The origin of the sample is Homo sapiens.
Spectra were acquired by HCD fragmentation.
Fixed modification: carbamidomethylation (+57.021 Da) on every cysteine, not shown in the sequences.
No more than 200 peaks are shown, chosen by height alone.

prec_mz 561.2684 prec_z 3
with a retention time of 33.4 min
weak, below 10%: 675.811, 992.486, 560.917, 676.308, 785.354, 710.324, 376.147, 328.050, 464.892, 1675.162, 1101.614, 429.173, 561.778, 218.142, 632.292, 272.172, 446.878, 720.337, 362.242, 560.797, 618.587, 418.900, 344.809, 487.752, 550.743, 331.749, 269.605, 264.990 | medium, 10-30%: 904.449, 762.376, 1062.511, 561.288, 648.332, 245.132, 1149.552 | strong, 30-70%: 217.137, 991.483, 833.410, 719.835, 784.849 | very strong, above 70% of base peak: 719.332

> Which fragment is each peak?
362.242 = y3, 648.332 = y6, 762.376 = y7, 833.410 = y8, 904.449 = y9, 991.483 = y10, 1062.511 = y11, 1149.552 = y12, 632.292 = y13(2+), 675.811 = y14(2+), 719.332 = y15(2+), 784.849 = y16(2+), 245.132 = b2, 710.324 = y15-H2O(2+), 217.137 = a2, 376.147 = SSNS internal, 218.142 = a2+i, 676.308 = y14(2+)+i, 719.835 = y15(2+)+i, 720.337 = y15(2+)+2i, 785.354 = y16(2+)+i, 992.486 = y10+i

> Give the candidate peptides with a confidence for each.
{"IMSSNSASAANGNDSKK": 0.99}

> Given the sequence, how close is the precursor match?
The theoretical m/z is 561.2652, which gives an error of +5.7 ppm.

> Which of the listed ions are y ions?
y3, y6, y7, y8, y9, y10, y11, y12, y13, y14, y15 and y16.